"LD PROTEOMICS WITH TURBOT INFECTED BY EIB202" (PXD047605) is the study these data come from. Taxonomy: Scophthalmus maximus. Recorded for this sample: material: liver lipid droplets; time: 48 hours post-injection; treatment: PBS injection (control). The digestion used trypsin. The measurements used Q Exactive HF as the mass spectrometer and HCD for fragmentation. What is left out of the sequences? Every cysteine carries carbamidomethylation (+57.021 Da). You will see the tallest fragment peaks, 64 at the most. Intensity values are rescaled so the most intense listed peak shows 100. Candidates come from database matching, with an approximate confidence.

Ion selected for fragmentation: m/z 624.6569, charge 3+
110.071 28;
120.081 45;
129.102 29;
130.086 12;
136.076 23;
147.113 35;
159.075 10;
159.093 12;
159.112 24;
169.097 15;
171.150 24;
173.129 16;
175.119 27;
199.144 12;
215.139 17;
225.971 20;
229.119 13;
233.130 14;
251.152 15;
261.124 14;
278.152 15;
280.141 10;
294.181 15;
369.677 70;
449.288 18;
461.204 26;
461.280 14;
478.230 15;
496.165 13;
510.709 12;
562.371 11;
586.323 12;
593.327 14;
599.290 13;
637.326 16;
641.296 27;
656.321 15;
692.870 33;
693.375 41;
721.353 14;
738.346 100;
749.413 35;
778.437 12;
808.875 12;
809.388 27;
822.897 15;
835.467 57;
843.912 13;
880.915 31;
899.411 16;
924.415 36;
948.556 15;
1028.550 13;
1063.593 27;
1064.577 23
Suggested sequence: VVIHLTDGLDAPYAEMK, 0.99
Explained intensity: 56% | Bonds covered: 12 of 16 | Precursor neutral mass: 1870.949 Da | Order taken from the database: I3-H4, T6-D7, A14-E15
Assignments: immonium H (110.07), y1-H2O (129.10), y1-NH3 (130.09), immonium Y (136.08), y1 (147.11), AP internal (169.10), a2 (171.15), b2 (199.14), LT internal (215.14), LD internal (229.12), IH internal (251.15), y2-NH3 (261.12), y2 (278.15), y6²⁺ (369.68), b4 (449.29), y4-NH3 (461.20), y4 (478.23), b5 (562.37), y5 (641.30), y6 (738.35), b7 (778.44), y7 (809.39), b8 (835.47), y8 (924.42), b9 (948.56), b10 (1063.59)